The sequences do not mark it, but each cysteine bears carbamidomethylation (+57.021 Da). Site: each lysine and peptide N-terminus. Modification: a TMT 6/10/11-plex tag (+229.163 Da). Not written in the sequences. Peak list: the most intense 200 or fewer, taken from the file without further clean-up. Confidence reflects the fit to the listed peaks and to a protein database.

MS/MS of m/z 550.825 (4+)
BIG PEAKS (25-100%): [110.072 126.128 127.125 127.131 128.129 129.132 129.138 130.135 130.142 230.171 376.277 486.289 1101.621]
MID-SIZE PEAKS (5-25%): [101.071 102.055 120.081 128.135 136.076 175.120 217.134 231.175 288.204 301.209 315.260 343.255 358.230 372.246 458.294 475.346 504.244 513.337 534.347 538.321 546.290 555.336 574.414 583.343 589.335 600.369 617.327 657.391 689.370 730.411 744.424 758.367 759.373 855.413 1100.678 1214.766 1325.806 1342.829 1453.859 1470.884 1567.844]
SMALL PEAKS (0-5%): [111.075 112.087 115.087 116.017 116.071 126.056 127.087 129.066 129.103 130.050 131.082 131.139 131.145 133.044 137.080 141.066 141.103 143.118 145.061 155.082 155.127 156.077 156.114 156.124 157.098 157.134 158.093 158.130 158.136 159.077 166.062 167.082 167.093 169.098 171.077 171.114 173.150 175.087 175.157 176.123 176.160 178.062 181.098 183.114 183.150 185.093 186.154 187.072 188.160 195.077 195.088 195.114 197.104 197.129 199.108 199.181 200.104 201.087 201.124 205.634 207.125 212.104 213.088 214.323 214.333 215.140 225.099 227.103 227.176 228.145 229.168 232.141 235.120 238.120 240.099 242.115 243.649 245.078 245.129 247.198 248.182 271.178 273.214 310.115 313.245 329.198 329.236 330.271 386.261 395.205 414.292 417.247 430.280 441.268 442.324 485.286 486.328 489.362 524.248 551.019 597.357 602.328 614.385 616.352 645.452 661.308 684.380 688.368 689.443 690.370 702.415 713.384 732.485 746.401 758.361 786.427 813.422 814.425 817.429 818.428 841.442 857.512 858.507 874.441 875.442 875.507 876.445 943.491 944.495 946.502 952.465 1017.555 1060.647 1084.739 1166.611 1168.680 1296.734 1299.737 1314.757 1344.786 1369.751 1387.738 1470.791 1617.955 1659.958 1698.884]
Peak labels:
* 376.277 = y1 +K
* 513.337 = y2 +H
* 600.369 = y3 +S
* 657.391 = y4 +G
* 329.198 = y4^2
* 744.424 = y5 +S
* 857.512 = y6 +L
* 1214.766 = y7 +K
* 1342.829 = y8 +Q
* 1470.884 = y9 +Q
* 1617.955 = y10 +F
* 301.209 = b1 +A
* 372.246 = b2 +A
* 486.289 = b3 +N
* 583.343 = b4 +P
* 730.411 = b5 +F
* 1325.806 = y8-NH3
* 1453.859 = y9-NH3
* 713.384 = b5-NH3
* 841.442 = b6-NH3
* 273.214 = a1
* 458.294 = a3
* 702.415 = a5
* 145.061 = internal SG
* 183.114 = internal LS-H2O
* 197.104 = internal SH-CO
* 201.124 = internal LS
* 212.104 = internal NP
* 217.134 = internal PF-CO
* 225.099 = internal SH
* 245.129 = internal PF
* 486.328 = internal QK
* 614.385 = internal QQK
* 858.507 = internal PFQQK
* 101.071 = immonium Q
* 110.072 = immonium H
* 120.081 = immonium F
* 230.171 = cleaved tag
* 126.128 = reporter
* 127.125 = reporter
* 127.131 = reporter
* 128.129 = reporter
* 128.135 = reporter
* 129.132 = reporter
* 129.138 = reporter
* 130.135 = reporter
* 130.142 = reporter
* 131.139 = reporter
* 131.145 = reporter
* 111.075 = immonium H iso1
* 231.175 = cleaved tag iso1
Sequences that fit:
  AANPFQQKLSGSHK | confident, 99%
Elemental formula: C90[13C]12H165N24[15N]3O26
Calculated monoisotopic mass: 2199.2733 Da
Backbone bonds with an ion: 13 of 13
Species: Homo sapiens
Precursor neutral mass: 2199.271 Da

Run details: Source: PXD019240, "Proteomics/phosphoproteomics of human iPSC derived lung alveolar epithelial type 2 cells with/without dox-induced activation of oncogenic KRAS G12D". Sampled organism(s): Homo sapiens. Recorded for this sample: strain: iPSC line with NKX2-1 GFP and SFTPC tdTomato reporters; material: iPSC-derived alveolar epithelial type 2 cells; genotype: doxycycline-inducible KRAS G12D in AAVS1; extract: whole proteome; tmt mix: doxycycline vs vehicle. Digestion: trypsin. Spectra from Q Exactive HF-X. Processing: isotope clusters collapsed and converted to charge 1; other peaks left as measured.